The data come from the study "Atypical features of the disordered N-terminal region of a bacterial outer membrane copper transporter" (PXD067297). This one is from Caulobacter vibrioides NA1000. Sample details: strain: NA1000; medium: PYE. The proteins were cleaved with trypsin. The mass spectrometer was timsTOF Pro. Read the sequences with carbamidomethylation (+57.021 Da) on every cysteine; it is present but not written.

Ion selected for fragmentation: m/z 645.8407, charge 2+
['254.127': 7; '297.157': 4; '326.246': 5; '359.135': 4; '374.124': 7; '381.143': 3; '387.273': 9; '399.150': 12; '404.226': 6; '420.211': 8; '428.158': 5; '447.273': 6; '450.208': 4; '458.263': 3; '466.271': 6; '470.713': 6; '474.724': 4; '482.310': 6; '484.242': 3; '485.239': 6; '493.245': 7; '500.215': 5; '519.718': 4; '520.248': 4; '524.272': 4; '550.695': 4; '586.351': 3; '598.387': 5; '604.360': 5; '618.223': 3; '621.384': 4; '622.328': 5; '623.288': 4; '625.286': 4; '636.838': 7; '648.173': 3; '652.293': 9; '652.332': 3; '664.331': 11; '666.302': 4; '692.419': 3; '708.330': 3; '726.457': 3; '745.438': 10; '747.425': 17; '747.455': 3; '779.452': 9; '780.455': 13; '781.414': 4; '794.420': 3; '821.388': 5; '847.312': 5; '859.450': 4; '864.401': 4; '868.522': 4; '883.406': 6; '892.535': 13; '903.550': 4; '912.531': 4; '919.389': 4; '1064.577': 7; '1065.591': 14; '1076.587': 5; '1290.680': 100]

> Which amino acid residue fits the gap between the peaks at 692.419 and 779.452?
Observed difference: 87.033. Matching residue: serine (S). Residue mass: 87.032.

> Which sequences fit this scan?
  PEGDLSAPHVIR [0.99]

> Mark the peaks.
387.273: y3+; 621.384: y5+; 692.419: y6+; 779.452: y7+; 892.535: y8+; 1064.577: y10+; 399.150: b4+; 604.360: y5-NH3+; 381.143: b4-H2O+; 652.293: b7-H2O+; 493.245: b10-H2O++; 636.838: p-H2O++; 1290.680: p+; 447.273: int PHVI

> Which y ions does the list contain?
y3, y5, y6, y7, y8 and y10.